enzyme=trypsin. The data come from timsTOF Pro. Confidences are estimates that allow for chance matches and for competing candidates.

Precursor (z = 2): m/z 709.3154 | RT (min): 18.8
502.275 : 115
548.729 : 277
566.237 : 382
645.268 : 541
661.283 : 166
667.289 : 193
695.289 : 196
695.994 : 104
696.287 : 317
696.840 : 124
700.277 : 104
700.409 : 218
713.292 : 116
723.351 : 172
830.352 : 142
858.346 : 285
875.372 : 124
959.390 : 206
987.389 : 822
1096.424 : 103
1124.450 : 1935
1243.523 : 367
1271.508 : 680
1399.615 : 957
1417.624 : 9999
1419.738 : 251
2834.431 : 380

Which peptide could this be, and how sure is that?
YMRDEYEHFK
Estimated confidence: confident

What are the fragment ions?
566.237: b4, 667.289: a5, 695.289: b5, 723.351: y5, 830.352: a6, 858.346: b6, 959.390: a7, 987.389: b7, 1124.450: b8, 1243.523: a9, 1271.508: b9, 1417.624: prec

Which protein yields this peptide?
Hemerythrin-like domain-containing protein (EDS130_LOCUS4600, A0A813SHC9, Adineta ricciae), residues 21 to 30 (not unique: other genes encoding it, 6).

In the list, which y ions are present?
y5.

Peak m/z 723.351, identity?
Assignment for m/z 723.351: y5, i.e. the last 5 residues (YEHFK), charge 1+.